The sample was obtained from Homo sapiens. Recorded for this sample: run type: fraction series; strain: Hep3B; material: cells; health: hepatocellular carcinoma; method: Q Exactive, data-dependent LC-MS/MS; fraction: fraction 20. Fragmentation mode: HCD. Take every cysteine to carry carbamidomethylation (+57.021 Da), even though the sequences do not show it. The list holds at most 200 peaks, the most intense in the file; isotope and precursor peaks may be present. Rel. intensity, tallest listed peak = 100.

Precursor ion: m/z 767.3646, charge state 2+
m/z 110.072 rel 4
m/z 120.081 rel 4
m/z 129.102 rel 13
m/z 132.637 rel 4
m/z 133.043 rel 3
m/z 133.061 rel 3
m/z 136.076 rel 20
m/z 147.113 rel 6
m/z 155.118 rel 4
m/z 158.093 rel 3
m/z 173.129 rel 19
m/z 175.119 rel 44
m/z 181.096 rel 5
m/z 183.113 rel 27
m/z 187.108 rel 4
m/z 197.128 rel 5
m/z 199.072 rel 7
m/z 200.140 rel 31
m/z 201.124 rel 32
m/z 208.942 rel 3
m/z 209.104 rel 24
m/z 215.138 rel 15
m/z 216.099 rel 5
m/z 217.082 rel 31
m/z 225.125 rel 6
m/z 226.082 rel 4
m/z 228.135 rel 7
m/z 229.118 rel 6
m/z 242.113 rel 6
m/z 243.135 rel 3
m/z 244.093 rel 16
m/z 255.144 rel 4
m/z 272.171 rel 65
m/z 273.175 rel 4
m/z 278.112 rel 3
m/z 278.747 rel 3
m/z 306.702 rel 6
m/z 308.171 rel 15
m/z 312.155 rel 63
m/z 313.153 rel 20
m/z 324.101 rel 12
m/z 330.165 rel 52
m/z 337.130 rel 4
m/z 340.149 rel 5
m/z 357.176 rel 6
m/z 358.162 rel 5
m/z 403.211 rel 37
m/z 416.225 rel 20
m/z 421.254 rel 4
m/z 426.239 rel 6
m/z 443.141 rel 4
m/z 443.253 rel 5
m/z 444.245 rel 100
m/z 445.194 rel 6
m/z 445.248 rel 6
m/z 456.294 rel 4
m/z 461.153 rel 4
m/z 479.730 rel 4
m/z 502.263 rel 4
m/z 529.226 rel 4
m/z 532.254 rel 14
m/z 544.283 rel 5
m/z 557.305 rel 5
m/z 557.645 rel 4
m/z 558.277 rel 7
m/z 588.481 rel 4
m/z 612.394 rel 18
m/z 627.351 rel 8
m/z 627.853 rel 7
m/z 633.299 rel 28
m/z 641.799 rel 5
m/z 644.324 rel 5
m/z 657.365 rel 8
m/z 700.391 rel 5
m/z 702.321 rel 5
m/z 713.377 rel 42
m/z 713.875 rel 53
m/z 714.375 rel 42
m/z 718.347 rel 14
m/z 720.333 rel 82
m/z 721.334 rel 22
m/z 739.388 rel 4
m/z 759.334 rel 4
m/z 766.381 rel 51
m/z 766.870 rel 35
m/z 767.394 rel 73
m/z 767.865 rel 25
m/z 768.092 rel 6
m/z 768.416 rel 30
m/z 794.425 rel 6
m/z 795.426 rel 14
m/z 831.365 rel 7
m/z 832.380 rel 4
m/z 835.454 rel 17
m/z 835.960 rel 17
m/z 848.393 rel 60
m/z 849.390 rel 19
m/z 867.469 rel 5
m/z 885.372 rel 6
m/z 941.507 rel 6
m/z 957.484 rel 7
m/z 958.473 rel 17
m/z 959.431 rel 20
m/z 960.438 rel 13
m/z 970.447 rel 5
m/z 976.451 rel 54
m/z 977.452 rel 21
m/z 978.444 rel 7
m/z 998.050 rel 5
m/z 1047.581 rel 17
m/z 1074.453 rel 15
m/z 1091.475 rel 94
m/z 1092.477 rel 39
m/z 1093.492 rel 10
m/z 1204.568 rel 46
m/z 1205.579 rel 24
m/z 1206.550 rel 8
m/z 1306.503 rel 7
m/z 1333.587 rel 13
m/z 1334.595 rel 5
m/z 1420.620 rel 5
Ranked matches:
* LSELDQQSTEMPR | firm, 99%
Mass error: +0.4 ppm
Matched intensity: 51%
Cleavages seen: 11 of 12
Protein's organism: Homo sapiens
Interpreted peaks:
mz,ion
1091.475,y9
720.333,y6
272.171,y2
312.155,b3-H2O
848.393,y7
976.451,y8
330.165,b3
1204.568,y10
175.119,y1
1092.477,y9 isotope
403.211,y3
201.124,b2
217.082,int(SE)
633.299,y5
183.113,b2-H2O
1205.579,y10 isotope
721.334,y6 isotope
977.452,y8 isotope
959.431,y8-NH3
173.129,a2
849.390,y7 isotope
244.093,int(DQ)
1074.453,y9-NH3
215.138,int(EL-CO)
532.254,y4
960.438,y8-NH3 isotope
558.277,b5
831.365,y7-NH3
199.072,int(SE-H2O)
357.176,int(LDQ)
445.194,int(SELD)
229.118,int(LD)
225.125,int(EL-H2O)
702.321,y6-H2O
340.149,int(ELD-H2O)
443.253,b4
216.099,int(QS)
358.162,int(ELD)
273.175,y2 isotope
255.144,y2-NH3
158.093,y1-NH3
243.135,int(EL)